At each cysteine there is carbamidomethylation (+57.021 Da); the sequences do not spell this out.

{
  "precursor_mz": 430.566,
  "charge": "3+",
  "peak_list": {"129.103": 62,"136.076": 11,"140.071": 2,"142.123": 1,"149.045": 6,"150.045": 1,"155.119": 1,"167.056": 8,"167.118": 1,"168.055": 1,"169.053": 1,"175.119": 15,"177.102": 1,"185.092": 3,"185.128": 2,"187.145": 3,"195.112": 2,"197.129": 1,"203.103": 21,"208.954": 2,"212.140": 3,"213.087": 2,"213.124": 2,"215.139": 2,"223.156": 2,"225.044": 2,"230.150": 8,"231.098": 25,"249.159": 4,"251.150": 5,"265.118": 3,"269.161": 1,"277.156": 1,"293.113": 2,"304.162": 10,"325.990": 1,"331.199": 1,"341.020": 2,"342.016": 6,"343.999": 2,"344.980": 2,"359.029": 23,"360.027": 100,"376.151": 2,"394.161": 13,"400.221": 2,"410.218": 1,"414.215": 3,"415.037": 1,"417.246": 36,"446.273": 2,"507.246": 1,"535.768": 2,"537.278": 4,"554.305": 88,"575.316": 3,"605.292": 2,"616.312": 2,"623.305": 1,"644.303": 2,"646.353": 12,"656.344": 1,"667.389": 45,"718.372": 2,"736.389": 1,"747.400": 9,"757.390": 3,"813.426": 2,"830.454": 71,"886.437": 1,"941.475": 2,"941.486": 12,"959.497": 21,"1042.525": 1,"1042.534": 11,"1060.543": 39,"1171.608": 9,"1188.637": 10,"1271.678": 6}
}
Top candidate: TKTEYLHLER
Posterior probability: 99%
Elemental formula: C57H92N16O18 | Bond coverage: 9 of 9 | Observed mass: 1288.676 Da | Residues whose order the peaks leave open: none
Peak labels: 175.119: y1; 304.162: y2; 417.246: y3; 554.305: y4; 667.389: y5; 830.454: y6; 959.497: y7; 1060.543: y8; 1188.637: y9; 230.150: b2; 331.199: b3; 623.305: b5; 736.389: b6; 400.221: y3-NH3; 537.278: y4-NH3; 813.426: y6-NH3; 941.486: y7-H2O; 1042.534: y8-H2O; 1171.608: y9-NH3; 212.140: b2-H2O; 213.124: b2-NH3; 605.292: b5-H2O; 718.372: b6-H2O; 203.103: internal TE-CO; 213.087: internal TE-H2O; 223.156: internal LH-CO; 231.098: internal TE; 249.159: internal YL-CO; 251.150: internal LH; 265.118: internal EY-CO; 277.156: internal YL; 293.113: internal EY; 376.151: internal TEY-H2O; 394.161: internal TEY; 414.215: internal YLH; 507.246: internal TEYL; 136.076: Y immonium

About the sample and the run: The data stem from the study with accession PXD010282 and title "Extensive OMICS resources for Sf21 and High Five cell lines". The study covers Spodoptera frugiperda and Trichoplusia ni. Proteogenomic resource study building genome assemblies and gene predictions for the insect cell lines Sf21 (Spodoptera frugiperda) and High Five (Trichoplusia ni). Deep proteomes of each cell line were acquired to validate predicted genes; there is no experimental treatment. Conditions of this sample: strain: High Five; material: cells; extract: tryptic peptides, high pH reversed-phase prefractionated; method: MaxQuant Andromeda peak list, HCD FTMS. Digestion was done with trypsin. Peaks come from MaxQuant's processed lists, in which most multiply charged fragments are given as 1+.